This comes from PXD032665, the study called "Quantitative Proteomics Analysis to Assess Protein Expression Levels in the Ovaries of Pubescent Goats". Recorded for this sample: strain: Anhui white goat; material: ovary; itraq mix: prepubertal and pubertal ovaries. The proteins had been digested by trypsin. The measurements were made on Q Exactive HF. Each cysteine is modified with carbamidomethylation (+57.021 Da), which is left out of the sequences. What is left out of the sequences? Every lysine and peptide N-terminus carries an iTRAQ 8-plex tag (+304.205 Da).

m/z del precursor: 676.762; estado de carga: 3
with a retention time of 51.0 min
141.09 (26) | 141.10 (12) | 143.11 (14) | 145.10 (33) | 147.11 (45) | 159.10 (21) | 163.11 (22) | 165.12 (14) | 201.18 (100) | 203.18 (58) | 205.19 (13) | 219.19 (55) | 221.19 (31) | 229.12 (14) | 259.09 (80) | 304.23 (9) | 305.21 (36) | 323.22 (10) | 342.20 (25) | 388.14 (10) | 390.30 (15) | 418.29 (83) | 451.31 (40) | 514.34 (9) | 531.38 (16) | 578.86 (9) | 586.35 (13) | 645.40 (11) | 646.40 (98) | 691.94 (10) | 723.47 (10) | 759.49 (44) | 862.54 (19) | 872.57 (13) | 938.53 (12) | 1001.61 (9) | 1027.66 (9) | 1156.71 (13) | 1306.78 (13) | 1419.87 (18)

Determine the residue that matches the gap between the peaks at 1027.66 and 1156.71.
The two peaks differ by 129.05; this matches glutamate (E), residue mass 129.04.

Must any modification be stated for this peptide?
None to report.

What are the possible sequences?
ILDLIESGKK - secure

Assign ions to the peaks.
305.21 [whole tag]; 342.20 [int LDL]; 390.30 [a1]; 418.29 [b1]; 451.31 [y1]; 514.34 [y4²⁺]; 531.38 [b2]; 578.86 [y5²⁺]; 646.40 [b3]; 691.94 [y7²⁺]; 759.49 [b4]; 872.57 [b5]; 1001.61 [b6]; 1027.66 [y4]; 1156.71 [y5]

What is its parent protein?
aldehyde dehydrogenase (NAD(+)) (A0A8C2P6H3), residues 354 to 363; number of other genes with the same peptide: 16.

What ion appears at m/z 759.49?
It is b4 at m/z 759.49: the first 4 residues (ILDL), charge 1+.

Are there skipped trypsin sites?
1: after K9.

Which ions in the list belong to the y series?
y1, y4, y5 and y7.